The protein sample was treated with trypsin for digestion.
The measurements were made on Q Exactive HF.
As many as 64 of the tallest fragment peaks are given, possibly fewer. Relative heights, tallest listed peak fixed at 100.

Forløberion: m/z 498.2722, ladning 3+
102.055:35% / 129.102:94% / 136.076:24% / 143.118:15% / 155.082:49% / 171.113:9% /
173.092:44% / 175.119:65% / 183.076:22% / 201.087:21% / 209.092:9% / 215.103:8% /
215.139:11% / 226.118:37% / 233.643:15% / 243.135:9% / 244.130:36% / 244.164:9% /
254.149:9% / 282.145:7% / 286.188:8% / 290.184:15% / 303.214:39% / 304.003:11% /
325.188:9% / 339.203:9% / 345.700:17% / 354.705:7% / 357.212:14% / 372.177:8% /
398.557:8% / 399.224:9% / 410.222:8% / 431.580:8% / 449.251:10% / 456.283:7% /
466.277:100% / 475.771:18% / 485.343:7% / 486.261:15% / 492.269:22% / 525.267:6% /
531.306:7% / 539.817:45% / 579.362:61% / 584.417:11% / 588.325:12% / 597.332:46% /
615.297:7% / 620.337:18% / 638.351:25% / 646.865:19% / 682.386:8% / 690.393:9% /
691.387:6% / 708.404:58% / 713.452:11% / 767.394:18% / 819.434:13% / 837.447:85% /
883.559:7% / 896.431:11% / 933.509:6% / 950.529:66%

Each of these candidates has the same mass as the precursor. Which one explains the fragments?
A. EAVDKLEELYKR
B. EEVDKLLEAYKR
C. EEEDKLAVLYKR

The answer is A, EAVDKLEELYKR. b and y ions that find a matching peak: 16 for A, 5 for B and 7 for C.

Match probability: 0.99
Ion assignments: 175.119 (y1), 303.214 (y2), 466.277 (y3), 233.643 (y3++), 579.362 (y4), 290.184 (y4++), 708.404 (y5), 354.705 (y5++), 837.447 (y6), 950.529 (y7), 475.771 (y7++), 539.817 (y8++), 597.332 (y9++), 398.557 (y9+++), 646.865 (y10++), 431.580 (y10+++), 682.386 (y11++), 201.087 (b2), 286.188 (y2-NH3), 449.251 (y3-NH3), 690.393 (y5-H2O), 345.700 (y5-H2O++), 819.434 (y6-H2O), 410.222 (y6-H2O++), 933.509 (y7-NH3), 531.306 (y8-NH3++), 588.325 (y9-H2O++), 183.076 (b2-H2O), 282.145 (b3-H2O), 525.267 (b5-H2O), 638.351 (b6-H2O), 767.394 (b7-H2O), 896.431 (b8-H2O), 102.055 (a1), 173.092 (a2), 492.269 (parent-H2O+++), 143.118 (AV-CO internal), 171.113 (AV internal), 215.103 (VD internal), 215.139 (LE-CO internal), 243.135 (LE internal), 244.130 (DK internal), 357.212 (DKL internal), 372.177 (LEE internal), 456.283 (VDKL internal), 136.076 (imm. Y)